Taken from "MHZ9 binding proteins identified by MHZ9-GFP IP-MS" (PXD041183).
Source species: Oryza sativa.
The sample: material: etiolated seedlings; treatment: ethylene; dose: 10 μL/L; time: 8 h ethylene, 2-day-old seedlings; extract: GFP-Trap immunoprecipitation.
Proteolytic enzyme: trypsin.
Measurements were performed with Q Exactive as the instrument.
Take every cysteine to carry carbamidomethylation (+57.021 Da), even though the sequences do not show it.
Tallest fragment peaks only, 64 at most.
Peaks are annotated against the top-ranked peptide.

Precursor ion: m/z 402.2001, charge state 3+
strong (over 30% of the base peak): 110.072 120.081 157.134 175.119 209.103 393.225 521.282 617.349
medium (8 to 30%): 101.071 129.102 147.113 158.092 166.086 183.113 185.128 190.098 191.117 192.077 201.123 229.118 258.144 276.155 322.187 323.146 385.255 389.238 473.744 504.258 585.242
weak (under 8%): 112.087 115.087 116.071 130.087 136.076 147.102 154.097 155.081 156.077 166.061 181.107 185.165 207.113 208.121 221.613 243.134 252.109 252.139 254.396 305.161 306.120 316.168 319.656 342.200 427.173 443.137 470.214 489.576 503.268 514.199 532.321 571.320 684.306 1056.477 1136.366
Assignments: 175.119 y1, 322.187 y2, 393.225 y3, 521.282 y4, 209.103 b2, 323.146 b3, 470.214 b4, 585.242 b5, 684.306 b6, 158.092 y1-17, 305.161 y2-17, 503.268 y4-18, 504.258 y4-17, 306.120 b3-17, 181.107 a2, 252.109 int. HN, 101.071 imm Q, 110.072 imm H, 112.087 imm R-17, 120.081 imm F
Call: AHNFDVQAFR
Match confidence: 0.99
Molecular formula: C54H77N17O15
Monoisotopic mass: 1203.5785 Da
Intensity explained: 51%
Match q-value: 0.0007
Protein's organism: Oryza sativa
Measured neutral mass: 1203.578 Da
Residues the ladder does not order: A1-H2